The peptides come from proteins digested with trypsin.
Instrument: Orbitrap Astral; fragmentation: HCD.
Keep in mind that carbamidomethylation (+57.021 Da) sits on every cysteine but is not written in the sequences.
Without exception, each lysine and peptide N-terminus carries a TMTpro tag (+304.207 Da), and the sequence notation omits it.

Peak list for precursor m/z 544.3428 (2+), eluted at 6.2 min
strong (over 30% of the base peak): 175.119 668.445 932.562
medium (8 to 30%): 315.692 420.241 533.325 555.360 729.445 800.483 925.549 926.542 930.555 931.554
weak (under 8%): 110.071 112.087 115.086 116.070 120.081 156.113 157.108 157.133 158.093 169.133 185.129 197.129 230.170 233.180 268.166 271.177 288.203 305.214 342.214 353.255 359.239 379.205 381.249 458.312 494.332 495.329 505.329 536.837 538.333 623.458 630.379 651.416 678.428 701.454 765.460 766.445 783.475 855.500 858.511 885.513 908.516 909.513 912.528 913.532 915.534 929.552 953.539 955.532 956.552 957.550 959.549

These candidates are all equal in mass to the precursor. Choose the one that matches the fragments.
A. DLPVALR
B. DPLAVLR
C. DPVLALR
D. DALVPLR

(A)
Matching b and y ions: 11 for A, 7 for B, 7 for C and 5 for D.

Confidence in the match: near certain
What each peak is: imm. R-NH3 = 112.087, y1-H2O = 157.108, int(AL-CO) = 157.133, y1-NH3 = 158.093, int(PV-CO) = 169.133, y1 = 175.119, int(AL) = 185.129, int(PV) = 197.129, int(PVA) = 268.166, y2-NH3 = 271.177, y2 = 288.203, cleaved tag = 305.214, y3-NH3 = 342.214, y3 = 359.239, int(LPVA) = 381.249, b1 = 420.241, y4 = 458.312, a2 = 505.329, b2 = 533.325, y5-NH3 = 538.333, y5 = 555.360, b3 = 630.379, y6-NH3 = 651.416, y6 = 668.445, a4 = 701.454, b4 = 729.445, b5 = 800.483